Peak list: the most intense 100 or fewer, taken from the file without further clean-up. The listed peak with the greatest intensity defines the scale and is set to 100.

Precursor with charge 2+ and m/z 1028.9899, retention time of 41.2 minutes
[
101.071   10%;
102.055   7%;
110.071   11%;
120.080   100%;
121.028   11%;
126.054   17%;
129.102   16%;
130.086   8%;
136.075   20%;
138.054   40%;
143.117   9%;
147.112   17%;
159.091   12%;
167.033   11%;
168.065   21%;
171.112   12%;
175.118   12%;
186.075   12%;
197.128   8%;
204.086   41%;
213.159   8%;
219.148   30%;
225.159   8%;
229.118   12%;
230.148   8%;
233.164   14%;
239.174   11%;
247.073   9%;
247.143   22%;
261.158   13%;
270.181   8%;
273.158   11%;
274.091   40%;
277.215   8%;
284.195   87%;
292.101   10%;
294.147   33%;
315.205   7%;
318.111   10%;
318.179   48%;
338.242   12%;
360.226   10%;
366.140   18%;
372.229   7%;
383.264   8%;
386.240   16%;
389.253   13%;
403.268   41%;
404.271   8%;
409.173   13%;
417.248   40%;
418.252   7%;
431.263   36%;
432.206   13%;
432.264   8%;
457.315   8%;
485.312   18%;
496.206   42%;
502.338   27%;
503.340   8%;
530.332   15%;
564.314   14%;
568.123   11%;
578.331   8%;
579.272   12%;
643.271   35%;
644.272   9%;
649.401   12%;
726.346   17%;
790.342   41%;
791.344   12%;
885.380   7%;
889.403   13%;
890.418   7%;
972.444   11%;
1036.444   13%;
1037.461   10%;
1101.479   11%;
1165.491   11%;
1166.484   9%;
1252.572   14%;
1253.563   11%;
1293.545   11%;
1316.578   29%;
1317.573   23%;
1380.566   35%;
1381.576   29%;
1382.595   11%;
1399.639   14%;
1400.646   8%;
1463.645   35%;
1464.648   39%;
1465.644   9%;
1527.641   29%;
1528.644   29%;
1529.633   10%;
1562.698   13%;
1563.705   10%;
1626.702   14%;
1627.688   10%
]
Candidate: LGLFVFSQEM(ox)VFFSDM(ox)K
How sure: confident, 99%
Modifications: oxidation on M10 and oxidation on M16 | Formula: C96H141N19O27S2 | Calculated mass: 2055.9686 Da | Precursor error: -1.6 ppm | Explained intensity: 60% | Bond coverage: 16 of 16
Annotated peaks: y1+ 147.112, y2+ 294.147, y3+ 409.173, y4+ 496.206, y5+ 643.271, y6+ 790.342, y7+ 889.403, y8+ 1036.444, y9+ 1165.491, y10+ 1293.545, y11+ 1380.566, y12+ 1527.641, y13+ 1626.702, y16++ 972.444, b2+ 171.112, b3+ 284.195, b4+ 431.263, b5+ 530.332, y1-H2O+ 129.102, y1-NH3+ 130.086, y2-CH4SO+ 230.148, y4-CH4SO+ 432.206, y5-CH4SO+ 579.272, y6-CH4SO+ 726.346, y11-CH4SO+ 1316.578, y12-CH4SO+ 1463.645, a2+ 143.117, a4+ 403.268, a5+ 502.338, int(GLF) 318.179, int(LFV) 360.226, int(GLFV) 417.248, immonium Q 101.071, immonium E 102.055, immonium F 120.080, a4+ M+1 404.271, int(GLFV) M+1 418.252, b4+ M+1 432.264, a5+ M+1 503.340, y5+ M+1 644.272, y6+ M+1 791.344, y11-CH4SO+ M+1 1317.573, y11+ M+1 1381.576, y12-CH4SO+ M+1 1464.648, y12-CH4SO+ M+2 1465.644, y12+ M+1 1528.644

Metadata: Protease used: trypsin. Instrument: Q Exactive.